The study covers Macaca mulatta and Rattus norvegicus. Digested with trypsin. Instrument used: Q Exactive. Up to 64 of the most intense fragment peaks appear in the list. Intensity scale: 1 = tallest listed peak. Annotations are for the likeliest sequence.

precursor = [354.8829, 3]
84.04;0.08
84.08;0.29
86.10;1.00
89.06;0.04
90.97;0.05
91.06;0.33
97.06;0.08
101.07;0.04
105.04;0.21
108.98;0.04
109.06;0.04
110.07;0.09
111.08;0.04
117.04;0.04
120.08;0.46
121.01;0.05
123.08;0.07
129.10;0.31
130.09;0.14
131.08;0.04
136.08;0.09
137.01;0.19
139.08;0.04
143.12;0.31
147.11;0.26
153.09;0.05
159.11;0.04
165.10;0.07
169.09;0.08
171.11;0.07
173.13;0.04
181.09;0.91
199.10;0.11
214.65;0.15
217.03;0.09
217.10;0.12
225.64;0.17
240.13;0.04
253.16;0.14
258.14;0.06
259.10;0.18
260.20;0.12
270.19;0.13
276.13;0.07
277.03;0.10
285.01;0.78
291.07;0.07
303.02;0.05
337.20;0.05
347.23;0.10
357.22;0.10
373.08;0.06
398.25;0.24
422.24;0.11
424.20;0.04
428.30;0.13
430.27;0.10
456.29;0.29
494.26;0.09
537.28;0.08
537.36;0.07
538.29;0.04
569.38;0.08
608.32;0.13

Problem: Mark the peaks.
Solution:
147.11 → y1 +K
260.20 → y2 +L
347.23 → y3 +S
494.26 → y4 +M[Oxidation]
270.19 → b2 +LR
357.22 → b3 +S
456.29 → b4 +V
569.38 → b5 +L
129.10 → y1-H2O
130.09 → y1-NH3
430.27 → y4-CH4SO
253.16 → b2-NH3
428.30 → a4
84.08 → imm. K-NH3
86.10 → imm. L/I

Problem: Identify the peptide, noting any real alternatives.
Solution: LRSVLM[Oxidation]SLK (0.99)

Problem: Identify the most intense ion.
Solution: Ion: imm. L/I. m/z: 86.10. Corresponds to the immonium ion of leucine or isoleucine.

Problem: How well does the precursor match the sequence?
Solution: By calculation the m/z is 354.8828, which means an error of +0.2 ppm.

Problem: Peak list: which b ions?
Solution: b2, b3, b4 and b5.